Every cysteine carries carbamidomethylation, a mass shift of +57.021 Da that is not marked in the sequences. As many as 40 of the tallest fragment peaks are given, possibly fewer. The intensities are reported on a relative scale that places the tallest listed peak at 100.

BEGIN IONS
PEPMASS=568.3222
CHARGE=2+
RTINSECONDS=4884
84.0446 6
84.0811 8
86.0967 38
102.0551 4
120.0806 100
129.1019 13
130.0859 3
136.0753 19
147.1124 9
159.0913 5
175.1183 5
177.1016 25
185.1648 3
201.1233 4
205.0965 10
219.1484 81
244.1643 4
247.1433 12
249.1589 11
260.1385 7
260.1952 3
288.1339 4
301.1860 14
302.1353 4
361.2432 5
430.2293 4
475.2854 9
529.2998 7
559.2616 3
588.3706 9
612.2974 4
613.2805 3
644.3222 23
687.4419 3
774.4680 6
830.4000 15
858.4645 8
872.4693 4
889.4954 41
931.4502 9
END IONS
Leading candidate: FVN(deam)SVINTLK (prob. 0.99)
Chemical formula: C52H86N12O16; Share of listed intensity explained: 68%; Source protein: BPI fold-containing family A member 2 (BPIFA2, Q96DR5); Protein positions: 196-205; Species: Homo sapiens; Neutral mass: 1134.630 Da; Stretches of unproven order: F1-V2
Labelled peaks:
* 84.0811 = imm K-17
* 86.0967 = imm L/I
* 120.0806 = imm F
* 129.1019 = y1-18
* 130.0859 = y1-17
* 147.1124 = y1
* 219.1484 = a2
* 247.1433 = b2
* 260.1952 = y2
* 302.1353 = internal VN(deam)S
* 361.2432 = y3
* 475.2854 = y4
* 588.3706 = y5
* 644.3222 = b6-17
* 687.4419 = y6
* 774.4680 = y7
* 872.4693 = y8-17
* 889.4954 = y8

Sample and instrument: This sample is of Homo sapiens origin. Recorded for this sample: material: dental calculus (archaeological). The enzyme used for digestion was trypsin. Recorded with HCD fragmentation (instrument: Q Exactive Plus).